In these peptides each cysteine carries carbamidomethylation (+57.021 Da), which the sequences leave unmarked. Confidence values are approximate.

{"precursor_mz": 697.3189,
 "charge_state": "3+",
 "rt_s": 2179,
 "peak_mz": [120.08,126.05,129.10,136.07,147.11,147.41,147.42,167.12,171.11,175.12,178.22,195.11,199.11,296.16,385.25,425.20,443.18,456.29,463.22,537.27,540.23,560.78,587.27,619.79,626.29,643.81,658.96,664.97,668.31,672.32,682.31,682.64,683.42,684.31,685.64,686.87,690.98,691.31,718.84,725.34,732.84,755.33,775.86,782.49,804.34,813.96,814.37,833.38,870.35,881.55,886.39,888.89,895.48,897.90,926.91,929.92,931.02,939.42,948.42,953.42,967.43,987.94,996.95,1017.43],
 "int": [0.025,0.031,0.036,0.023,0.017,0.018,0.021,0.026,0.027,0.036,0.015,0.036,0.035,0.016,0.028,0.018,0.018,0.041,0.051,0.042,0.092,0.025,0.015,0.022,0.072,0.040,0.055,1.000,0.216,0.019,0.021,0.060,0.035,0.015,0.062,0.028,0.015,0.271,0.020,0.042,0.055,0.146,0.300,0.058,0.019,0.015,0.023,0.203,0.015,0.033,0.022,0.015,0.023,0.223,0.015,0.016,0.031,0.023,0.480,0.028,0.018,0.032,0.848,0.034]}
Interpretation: PPTEDTYLRFDEYGSSGR (very strong)
Modified residues: none
Bonds covered: 15 of 17
Residues the ladder does not order: G14-S15, S16-G17
Explained peaks: {"F immonium": 120.08, "Y immonium": 136.07, "a2": 167.12, "int PT-CO": 171.11, "y1": 175.12, "b2": 195.11, "int PT": 199.11, "b3": 296.16, "b4": 425.20, "int PTED": 443.18, "y5": 463.22, "b9++": 537.27, "b5": 540.23, "y10++": 587.27, "y6": 626.29, "y11++": 643.81, "y17+++": 664.97, "b11++": 668.31, "precursor-H2O+++": 691.31, "y12++": 725.34, "b12++": 732.84, "y7": 755.33, "y13++": 775.86, "b7": 804.34, "b13++": 814.37, "y14++": 833.38, "y8": 870.35, "b15++": 886.39, "y15-H2O++": 888.89, "y15++": 897.90, "y16-H2O++": 939.42, "y16++": 948.42, "y17-H2O++": 987.94, "y17++": 996.95, "y9": 1017.43}

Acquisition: Experimental condition: run type: standard. Frag. method: HCD. No biological sample was used; the peptides were synthesised.